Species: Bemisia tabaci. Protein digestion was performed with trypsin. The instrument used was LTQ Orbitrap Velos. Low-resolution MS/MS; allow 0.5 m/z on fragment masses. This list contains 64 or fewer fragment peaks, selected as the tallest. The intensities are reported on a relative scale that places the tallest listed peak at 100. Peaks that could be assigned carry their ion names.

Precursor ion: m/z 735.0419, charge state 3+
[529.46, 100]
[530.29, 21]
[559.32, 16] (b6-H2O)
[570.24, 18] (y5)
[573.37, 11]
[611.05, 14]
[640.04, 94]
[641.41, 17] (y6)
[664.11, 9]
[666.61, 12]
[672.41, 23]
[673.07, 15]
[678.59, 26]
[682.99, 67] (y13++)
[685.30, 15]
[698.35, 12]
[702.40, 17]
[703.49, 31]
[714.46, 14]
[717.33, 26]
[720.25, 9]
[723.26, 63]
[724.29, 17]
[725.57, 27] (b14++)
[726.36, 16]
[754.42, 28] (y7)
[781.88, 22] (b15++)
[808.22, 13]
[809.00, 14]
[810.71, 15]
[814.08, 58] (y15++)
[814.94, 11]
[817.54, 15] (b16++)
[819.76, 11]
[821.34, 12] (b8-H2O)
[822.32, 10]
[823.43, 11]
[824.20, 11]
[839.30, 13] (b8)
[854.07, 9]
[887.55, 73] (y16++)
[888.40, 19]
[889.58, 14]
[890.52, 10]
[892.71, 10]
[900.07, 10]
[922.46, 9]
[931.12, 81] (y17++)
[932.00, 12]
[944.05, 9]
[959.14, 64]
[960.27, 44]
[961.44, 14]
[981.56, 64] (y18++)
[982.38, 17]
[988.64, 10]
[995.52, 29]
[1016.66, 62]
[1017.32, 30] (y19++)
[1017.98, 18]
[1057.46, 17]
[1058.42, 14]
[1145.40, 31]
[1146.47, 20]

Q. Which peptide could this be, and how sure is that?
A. GLATSFFDPSHDSSLAPNLVK, confident, 99%

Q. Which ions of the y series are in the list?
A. y5, y6, y7, y13, y15, y16, y17, y18 and y19.